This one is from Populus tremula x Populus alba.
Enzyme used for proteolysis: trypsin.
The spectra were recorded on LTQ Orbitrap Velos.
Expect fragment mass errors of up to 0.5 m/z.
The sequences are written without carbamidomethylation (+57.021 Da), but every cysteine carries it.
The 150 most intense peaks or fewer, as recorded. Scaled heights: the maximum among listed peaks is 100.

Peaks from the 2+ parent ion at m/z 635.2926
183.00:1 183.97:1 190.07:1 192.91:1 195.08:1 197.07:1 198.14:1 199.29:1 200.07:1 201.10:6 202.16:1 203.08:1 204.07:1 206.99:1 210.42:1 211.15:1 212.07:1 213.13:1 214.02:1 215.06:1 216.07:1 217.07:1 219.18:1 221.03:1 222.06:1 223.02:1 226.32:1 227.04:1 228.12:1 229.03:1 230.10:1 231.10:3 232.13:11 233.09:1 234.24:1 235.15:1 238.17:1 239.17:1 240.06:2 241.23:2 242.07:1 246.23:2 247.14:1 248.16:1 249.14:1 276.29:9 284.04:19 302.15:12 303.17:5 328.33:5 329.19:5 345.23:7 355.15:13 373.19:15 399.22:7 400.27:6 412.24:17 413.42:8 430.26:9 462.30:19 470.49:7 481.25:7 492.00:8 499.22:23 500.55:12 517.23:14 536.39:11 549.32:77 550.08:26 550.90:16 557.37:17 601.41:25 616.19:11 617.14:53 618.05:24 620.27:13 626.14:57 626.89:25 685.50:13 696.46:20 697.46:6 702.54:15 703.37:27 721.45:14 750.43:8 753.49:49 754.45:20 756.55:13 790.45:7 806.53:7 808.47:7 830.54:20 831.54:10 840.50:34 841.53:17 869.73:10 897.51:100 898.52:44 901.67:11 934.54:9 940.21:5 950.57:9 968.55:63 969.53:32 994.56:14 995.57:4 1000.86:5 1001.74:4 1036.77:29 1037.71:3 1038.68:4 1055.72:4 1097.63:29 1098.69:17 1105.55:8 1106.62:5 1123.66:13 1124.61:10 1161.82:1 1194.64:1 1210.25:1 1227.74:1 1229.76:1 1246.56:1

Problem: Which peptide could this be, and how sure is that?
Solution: ATEAGSGFSWEK
Conf.: 99%
Other contenders: none

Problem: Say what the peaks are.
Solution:
276.29	y2
302.15	b3
345.23	a4
373.19	b4
412.24	b5-H2O
430.26	b5
462.30	y3
499.22	b6-H2O
517.23	b6
549.32	y4
626.14	prec-H2O++
696.46	y5
697.46	y5 M+1
703.37	b8-H2O
721.45	b8
753.49	y6
754.45	y6 M+1
790.45	b9-H2O
808.47	b9
840.50	y7
841.53	y7 M+1
897.51	y8
898.52	y8 M+1
950.57	y9-H2O
968.55	y9
969.53	y9 M+1
994.56	b10
995.57	b10 M+1
1097.63	y10
1098.69	y10 M+1
1105.55	b11-H2O
1106.62	b11-H2O M+1
1123.66	b11
1124.61	b11 M+1

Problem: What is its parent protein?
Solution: Uncharacterized protein (D5086_017770, A0ACC4BMX0), residues 432 to 443; the same sequence is also encoded elsewhere (other genes: 1).